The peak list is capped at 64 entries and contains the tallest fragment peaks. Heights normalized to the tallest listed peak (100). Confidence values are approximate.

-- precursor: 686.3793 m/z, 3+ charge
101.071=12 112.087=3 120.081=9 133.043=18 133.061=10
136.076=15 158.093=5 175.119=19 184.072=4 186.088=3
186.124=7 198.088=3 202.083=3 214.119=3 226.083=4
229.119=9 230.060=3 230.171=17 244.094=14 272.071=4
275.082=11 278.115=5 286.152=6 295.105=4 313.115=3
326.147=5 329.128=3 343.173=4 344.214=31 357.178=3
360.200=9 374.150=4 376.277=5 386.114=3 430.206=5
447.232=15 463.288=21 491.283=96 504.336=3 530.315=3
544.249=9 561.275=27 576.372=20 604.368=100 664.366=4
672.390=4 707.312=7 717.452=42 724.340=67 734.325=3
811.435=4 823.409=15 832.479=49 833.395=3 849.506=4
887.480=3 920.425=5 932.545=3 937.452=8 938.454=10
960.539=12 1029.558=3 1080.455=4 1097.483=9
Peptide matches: {"[+229.1629]-KGDAASQFLVFC[+57.0215]QK[+229.1629]": "40%", "K[+229.1629]GDAASQFLVFC[+57.0215]QK[+229.1629]": "20%"}
Measured neutral mass: 2056.116 Da
Identified fragments, taking the likeliest candidate: 101.071 imm(Q); 120.081 imm(F); 133.043 imm(C(cam)); 230.171 whole tag; 376.277 y1; 504.336 y2; 530.315 b3; 664.366 y3; 672.390 b5; 811.435 y4; 887.480 b7

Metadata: The biological material was derived from Homo sapiens. Conditions of this sample: strain: iPSC line with NKX2-1 GFP and SFTPC tdTomato reporters; material: iPSC-derived alveolar epithelial type 2 cells; genotype: doxycycline-inducible KRAS G12D in AAVS1; extract: whole proteome; tmt mix: doxycycline vs vehicle. Digestion enzyme: trypsin. Acquired on Q Exactive HF-X. The software merged each recognised isotope cluster into one peak at charge 1.